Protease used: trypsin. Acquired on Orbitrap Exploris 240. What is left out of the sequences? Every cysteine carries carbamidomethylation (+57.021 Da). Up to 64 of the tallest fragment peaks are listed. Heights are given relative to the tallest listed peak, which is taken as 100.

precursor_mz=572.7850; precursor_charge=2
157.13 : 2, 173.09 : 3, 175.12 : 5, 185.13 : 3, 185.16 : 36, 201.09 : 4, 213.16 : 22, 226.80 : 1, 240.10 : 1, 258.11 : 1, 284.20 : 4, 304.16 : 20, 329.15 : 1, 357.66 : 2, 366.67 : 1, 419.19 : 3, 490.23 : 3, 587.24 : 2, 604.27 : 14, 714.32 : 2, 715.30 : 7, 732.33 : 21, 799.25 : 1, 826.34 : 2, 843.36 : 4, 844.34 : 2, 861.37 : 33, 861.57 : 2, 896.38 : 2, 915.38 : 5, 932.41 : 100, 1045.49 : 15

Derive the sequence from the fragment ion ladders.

Precursor record: m/z 572.7850 | charge 2+ | neutral mass 1143.555 Da.

The y series goes from the C-terminus, and its starting value is water plus a proton (19.018):
y1 175.12: +156.10 = R
y2 304.16: +129.04 = E
y3 419.19: +115.03 = D
y4 490.23: +71.04 = A
y5 604.27: +114.04 = N
y6 732.33: +128.06 = Q
y7 861.37: +129.04 = E
y8 932.41: +71.04 = A
y9 1045.49: +113.08 = L/I
Interval from the last y ion to the full peptide (MH+): 99.07 = V

The b ladder begins at 1.007 (a proton) and is read from the N-terminus:
b2 213.16: +212.15 = a gap that may be L/I + V (this step gives no order)
b3 284.20: +71.04 = A

With a calculated mass of 1143.552 Da, VLAEQNADER is the matched peptide. The mass differences alone cannot distinguish L from I.

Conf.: 99%
Ion assignments: int AE-CO = 173.09, y1 = 175.12, a2 = 185.16, int AE = 201.09, b2 = 213.16, int EQ-H2O = 240.10, int EQ = 258.11, b3 = 284.20, y2 = 304.16, int AEQ = 329.15, y6-H2O++ = 357.66, y6++ = 366.67, y3 = 419.19, y4 = 490.23, y5-NH3 = 587.24, y5 = 604.27, y6-H2O = 714.32, y6-NH3 = 715.30, y6 = 732.33, y7-H2O = 843.36, y7-NH3 = 844.34, y7 = 861.37, y8-NH3 = 915.38, y8 = 932.41, y9 = 1045.49